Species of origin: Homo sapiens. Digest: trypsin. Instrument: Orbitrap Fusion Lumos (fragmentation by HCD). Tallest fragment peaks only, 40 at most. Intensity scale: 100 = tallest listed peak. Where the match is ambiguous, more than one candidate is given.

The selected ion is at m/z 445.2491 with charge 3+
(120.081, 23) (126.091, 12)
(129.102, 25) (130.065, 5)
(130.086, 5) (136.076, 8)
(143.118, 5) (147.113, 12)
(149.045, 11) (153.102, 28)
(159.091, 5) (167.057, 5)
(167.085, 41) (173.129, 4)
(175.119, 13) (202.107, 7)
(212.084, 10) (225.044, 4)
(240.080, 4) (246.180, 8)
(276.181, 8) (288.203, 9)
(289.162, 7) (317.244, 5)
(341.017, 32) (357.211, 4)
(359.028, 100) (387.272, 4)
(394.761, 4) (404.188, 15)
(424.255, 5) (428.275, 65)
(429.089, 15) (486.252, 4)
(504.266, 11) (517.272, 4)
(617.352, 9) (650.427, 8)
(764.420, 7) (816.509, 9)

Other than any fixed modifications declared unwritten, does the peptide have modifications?
No.

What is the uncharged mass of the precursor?
Mass (neutral) 1332.725 Da, computed as (m/z − 1.00728) × 3.

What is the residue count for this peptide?
Residues: 11.

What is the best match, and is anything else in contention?
EKALQFLEEVK
Probability correct: 99%

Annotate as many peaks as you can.
129.102 (y1-18), 120.081 (imm. F), 147.113 (y1), 504.266 (y4), 617.352 (y5), 246.180 (y2), 764.420 (y6), 130.086 (y1-17), 424.255 (b4-18), 486.252 (y4-18), 357.211 (y3-18)

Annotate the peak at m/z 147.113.
m/z 147.113 is assigned as y1, that is, the last residue (K), charge 1+.